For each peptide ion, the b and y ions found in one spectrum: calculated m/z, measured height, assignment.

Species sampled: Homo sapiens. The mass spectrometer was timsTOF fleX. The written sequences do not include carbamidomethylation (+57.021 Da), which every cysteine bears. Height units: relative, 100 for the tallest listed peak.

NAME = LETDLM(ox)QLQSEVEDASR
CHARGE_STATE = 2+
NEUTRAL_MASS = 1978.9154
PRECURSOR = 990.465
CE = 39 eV
m/z       Int. [%]  Ion
-----------------------------
572.29    100       b5
719.33    71        b6
805.37    30        y7
847.39    26        b7
892.40    76        y8
960.47    51        b8
1133.54   14        y10
1261.60   49        y11
1521.72   56        y13
1647.74   13        b14

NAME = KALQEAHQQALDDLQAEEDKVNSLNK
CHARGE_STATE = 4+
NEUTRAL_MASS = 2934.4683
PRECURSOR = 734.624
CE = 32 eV
m/z       Int. [%]  Ion
-----------------------------
453.74    71        b8++
459.26    53        y8++
575.31    11        y5
641.36    47        b6
724.86    81        b13++
778.42    93        b7
781.40    95        b14++
845.43    100       b15++
915.96    39        y16++
917.51    68        y8
951.48    27        y17++
1009.99   49        b18++
1015.51   66        y18++

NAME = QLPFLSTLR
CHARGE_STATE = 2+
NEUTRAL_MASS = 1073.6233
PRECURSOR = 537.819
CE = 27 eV
m/z       Int. [%]  Ion
-----------------------------
389.25    48        y3
476.28    95        y4
486.27    9         b4
589.37    49        y5
736.44    74        y6
833.49    100       y7
946.57    33        y8

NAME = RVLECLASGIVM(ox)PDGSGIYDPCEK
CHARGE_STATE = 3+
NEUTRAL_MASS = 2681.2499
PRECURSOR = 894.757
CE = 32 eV
m/z       Int. [%]  Ion
-----------------------------
533.24    43        y4
550.30    62        b10++
599.83    67        b11++
648.27    50        y5
658.33    40        b5
669.29    65        y12++
673.35    34        b12++
742.81    46        y13++
771.42    11        b6
792.34    100       y14++
807.90    33        b15++
811.33    54        y6
842.46    55        b7
851.42    68        b16++
929.49    43        b8
936.47    35        b18++
981.43    29        y8
986.51    33        b9
1099.59   24        b10
1125.49   41        y10
1198.66   30        b11
1214.05   74        y22++
1345.70   13        b12

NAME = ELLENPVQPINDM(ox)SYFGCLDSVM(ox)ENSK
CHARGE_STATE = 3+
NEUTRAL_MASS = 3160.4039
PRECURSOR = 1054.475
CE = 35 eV
m/z       Int. [%]  Ion
-----------------------------
477.23    69        y4
485.26    29        b4
599.30    13        b5
701.80    62        y12++
723.33    64        y6
795.42    55        b7
810.37    58        y7
923.48    100       b8
925.39    39        y8
1119.97   96        y19++
1282.06   60        y22++
1402.60   51        y12

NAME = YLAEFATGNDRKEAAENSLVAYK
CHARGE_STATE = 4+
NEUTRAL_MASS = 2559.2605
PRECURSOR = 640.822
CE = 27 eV
m/z       Int. [%]  Ion
-----------------------------
624.30    60        b5
794.44    53        y7
819.40    10        b15++
854.44    100       y15++
883.92    55        b16++
933.47    90        y17++
968.99    99        y18++
1593.82   10        y14